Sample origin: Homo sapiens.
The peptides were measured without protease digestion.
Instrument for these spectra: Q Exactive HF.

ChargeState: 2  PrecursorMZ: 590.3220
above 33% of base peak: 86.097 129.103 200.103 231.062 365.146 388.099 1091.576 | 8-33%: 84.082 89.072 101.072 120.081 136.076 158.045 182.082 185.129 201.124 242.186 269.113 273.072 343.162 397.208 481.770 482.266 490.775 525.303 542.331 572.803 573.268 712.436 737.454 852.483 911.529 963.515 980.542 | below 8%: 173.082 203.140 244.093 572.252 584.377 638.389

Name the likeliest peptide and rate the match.
AQQDVLKKSY
ID confidence: secure

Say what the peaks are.
* 84.08 = immonium K-NH3
* 86.10 = immonium L/I
* 101.07 = immonium Q
* 136.08 = immonium Y
* 182.08 = y1
* 200.10 = b2
* 242.19 = LK internal
* 244.09 = QD internal
* 269.11 = y2
* 343.16 = QDV internal
* 397.21 = y3
* 481.77 = y8-H2O++
* 482.27 = y8-NH3++
* 490.78 = y8++
* 525.30 = y4
* 638.39 = y5
* 737.45 = y6
* 852.48 = y7
* 911.53 = b8
* 963.52 = y8-NH3
* 980.54 = y8
* 1091.58 = y9-NH3

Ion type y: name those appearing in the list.
y1, y2, y3, y4, y5, y6, y7 and y8.

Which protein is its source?
2',3'-cyclic-nucleotide 3'-phosphodiesterase (CNP, P09543), residues 269 to 278.